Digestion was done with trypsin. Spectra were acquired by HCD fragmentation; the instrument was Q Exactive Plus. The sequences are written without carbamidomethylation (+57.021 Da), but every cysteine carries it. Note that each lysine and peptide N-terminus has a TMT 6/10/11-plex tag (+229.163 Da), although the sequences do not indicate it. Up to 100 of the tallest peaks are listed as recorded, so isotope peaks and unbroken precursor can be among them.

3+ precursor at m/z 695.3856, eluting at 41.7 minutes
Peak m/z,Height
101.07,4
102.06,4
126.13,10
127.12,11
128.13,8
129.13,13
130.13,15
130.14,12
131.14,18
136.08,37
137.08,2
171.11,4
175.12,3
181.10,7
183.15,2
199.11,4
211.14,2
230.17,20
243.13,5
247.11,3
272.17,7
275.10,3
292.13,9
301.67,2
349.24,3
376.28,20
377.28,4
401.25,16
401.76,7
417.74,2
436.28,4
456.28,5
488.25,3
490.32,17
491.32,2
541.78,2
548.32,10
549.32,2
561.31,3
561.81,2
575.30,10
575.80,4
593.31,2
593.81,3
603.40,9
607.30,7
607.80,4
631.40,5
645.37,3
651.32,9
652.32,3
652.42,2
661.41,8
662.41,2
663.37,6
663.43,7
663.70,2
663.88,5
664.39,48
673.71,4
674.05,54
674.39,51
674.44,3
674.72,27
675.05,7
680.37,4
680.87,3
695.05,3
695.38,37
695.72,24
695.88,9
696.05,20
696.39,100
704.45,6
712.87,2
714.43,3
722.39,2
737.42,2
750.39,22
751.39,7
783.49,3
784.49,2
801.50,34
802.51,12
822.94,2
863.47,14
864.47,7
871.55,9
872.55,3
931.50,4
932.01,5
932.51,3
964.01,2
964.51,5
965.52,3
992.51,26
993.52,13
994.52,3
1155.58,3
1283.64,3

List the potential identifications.
EEYVLEYQPTLNK [0.99]

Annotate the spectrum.
136.08 → imm(Y)
695.38 → precursor+++
801.50 → y5+
992.51 → b6+
695.72 → precursor+++ isotope
750.39 → b4+
230.17 → intact tag
696.05 → precursor+++ 2nd isotope
376.28 → y1+
131.14 → reporter ion
490.32 → y2+
401.25 → y5++
130.13 → reporter ion
863.47 → b5+
129.13 → reporter ion
993.52 → b6+ isotope
130.14 → reporter ion
802.51 → y5+ isotope
127.12 → reporter ion
126.13 → reporter ion
603.40 → y3+
651.32 → b3+
128.13 → reporter ion
751.39 → b4+ isotope
401.76 → y5++ isotope
864.47 → b5+ isotope
704.45 → y4+
456.28 → y6-H2O++
102.06 → imm(E)
101.07 → imm(Q)
377.28 → y1+ isotope
1283.64 → b8+
783.49 → y5-H2O+
488.25 → b2+
994.52 → b6+ 2nd isotope
1155.58 → b7+
652.32 → b3+ isotope
137.08 → imm(Y) isotope
491.32 → y2+ isotope
722.39 → a4+

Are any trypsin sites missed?
No site was missed.

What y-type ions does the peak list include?
y1, y2, y3, y4 and y5.

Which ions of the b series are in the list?
b2, b3, b4, b5, b6, b7 and b8.